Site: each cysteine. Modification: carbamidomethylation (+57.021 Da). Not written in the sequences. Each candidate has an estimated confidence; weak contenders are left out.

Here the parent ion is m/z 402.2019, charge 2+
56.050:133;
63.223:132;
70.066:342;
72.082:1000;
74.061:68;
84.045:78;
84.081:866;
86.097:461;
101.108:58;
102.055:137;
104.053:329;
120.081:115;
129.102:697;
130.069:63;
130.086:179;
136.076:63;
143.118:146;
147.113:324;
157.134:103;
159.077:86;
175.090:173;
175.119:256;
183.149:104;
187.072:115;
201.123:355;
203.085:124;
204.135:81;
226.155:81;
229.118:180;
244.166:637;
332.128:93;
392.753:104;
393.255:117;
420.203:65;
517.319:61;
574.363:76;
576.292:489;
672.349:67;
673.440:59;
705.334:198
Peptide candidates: {"MAEIDPK": 0.98}
Modified residues: none; Chemical formula: C34H58N8O12S; Calculated monoisotopic mass: 802.3895 Da; Precursor error: -0.3 ppm; Matched intensity: 52%; Measured neutral mass: 802.389 Da; Stretches of unproven order: M1-A2, I4-D5
Peak annotations: P immonium (70.066), E-H2O immonium (84.045), K-NH3 immonium (84.081), L/I immonium (86.097), K immonium (101.108), E immonium (102.055), M immonium (104.053), y_1-H2O (129.102), y_1-NH3 (130.086), y_1 (147.113), a_2 (175.090), b_2 (203.085), y_2-H2O (226.155), y_2 (244.166), b_3 (332.128)

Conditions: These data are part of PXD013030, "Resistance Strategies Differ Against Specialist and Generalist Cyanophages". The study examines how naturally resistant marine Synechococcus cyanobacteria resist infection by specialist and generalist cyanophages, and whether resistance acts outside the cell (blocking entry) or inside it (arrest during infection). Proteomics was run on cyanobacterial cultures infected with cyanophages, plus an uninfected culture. Sample conditions: organism: Synechococcus; treatment: cyanophage infection. The proteins had been digested by trypsin. Note that the data were acquired on Q Exactive with HCD fragmentation.